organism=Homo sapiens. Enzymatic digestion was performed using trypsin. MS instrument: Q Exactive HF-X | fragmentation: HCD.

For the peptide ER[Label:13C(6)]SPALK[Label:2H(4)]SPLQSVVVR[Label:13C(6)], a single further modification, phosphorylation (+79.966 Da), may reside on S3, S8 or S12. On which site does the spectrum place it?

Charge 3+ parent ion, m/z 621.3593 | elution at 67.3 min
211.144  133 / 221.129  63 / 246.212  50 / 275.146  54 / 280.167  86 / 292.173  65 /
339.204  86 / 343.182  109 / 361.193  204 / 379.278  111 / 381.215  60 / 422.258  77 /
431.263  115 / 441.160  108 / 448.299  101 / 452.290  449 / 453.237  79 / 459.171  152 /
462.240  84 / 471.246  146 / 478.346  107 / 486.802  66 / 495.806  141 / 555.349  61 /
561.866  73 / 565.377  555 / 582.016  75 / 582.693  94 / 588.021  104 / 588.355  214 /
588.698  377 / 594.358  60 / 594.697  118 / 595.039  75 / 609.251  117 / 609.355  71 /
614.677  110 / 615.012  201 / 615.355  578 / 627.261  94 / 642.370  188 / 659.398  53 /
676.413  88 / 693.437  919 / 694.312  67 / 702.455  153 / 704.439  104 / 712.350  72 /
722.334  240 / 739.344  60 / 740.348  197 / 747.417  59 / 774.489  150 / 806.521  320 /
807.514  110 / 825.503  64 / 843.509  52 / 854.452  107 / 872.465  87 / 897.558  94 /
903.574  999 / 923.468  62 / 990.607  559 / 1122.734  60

Looking at y13(2+) at 702.455, b6 at 740.348 and y9 at 990.607, the match is with S3, not with S8. For y5 at 565.377, y8 at 903.574 and y9 at 990.607, S3 gives a match and placement on S12 gives none. With the modification at S3, the peptide reads ER[Label:13C(6)]S[Phospho]PALK[Label:2H(4)]SPLQSVVVR[Label:13C(6)].

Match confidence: confident
Identified fragments:
* 379.28 = y3
* 478.35 = y4
* 565.38 = y5
* 693.44 = y6
* 806.52 = y7
* 903.57 = y8
* 452.29 = y8(2+)
* 990.61 = y9
* 495.81 = y9(2+)
* 1122.73 = y10
* 561.87 = y10(2+)
* 702.46 = y13(2+)
* 292.17 = b2
* 459.17 = b3
* 627.26 = b5
* 740.35 = b6
* 872.47 = b7
* 676.41 = y6-17
* 486.80 = y9-18(2+)
* 275.15 = b2-17
* 361.19 = b3-98
* 441.16 = b3-18
* 609.25 = b5-18
* 642.37 = b6-98
* 722.33 = b6-18
* 774.49 = b7-98
* 854.45 = b7-18
* 431.26 = b8-98(2+)
* 471.25 = b8-18(2+)
* 712.35 = a6
* 588.70 = parent-98(3+)
* 615.36 = parent-18(3+)
* 211.14 = internal-PL
* 246.21 = internal-LK[Label:2H(4)]
* 339.20 = internal-PLQ